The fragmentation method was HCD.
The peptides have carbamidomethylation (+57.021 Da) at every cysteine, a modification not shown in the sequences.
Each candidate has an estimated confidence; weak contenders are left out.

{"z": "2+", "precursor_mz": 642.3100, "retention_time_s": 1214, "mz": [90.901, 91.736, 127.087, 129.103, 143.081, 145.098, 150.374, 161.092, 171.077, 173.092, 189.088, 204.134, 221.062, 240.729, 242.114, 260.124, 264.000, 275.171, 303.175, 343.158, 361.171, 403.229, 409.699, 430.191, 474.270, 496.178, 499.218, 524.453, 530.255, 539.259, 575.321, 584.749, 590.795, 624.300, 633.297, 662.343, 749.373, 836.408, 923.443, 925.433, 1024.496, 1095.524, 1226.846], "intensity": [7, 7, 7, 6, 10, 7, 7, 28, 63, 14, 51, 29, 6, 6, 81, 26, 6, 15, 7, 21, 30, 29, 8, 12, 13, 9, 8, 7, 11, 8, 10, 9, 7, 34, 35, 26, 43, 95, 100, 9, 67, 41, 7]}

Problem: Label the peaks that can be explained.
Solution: 204.134 y2 +GK; 275.171 y3 +A; 403.229 y5 +GA; 474.270 y6 +A; 575.321 y7 +T; 662.343 y8 +S; 749.373 y9 +S; 836.408 y10 +S; 923.443 y11 +S; 1024.496 y12 +T; 1095.524 y13 +A; 189.088 b2 +ST; 260.124 b3 +A; 361.171 b4 +T; 129.103 y1-H2O; 409.699 y10-H2O²⁺; 539.259 y13-H2O²⁺; 171.077 b2-H2O; 242.114 b3-H2O; 343.158 b4-H2O; 430.191 b5-H2O; 161.092 a2; 633.297 parent-H2O²⁺; 143.081 AA internal; 145.098 TA-CO internal; 173.092 TA internal

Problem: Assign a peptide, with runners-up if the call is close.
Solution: {"STATSSSSTAGAAGK": "99%"}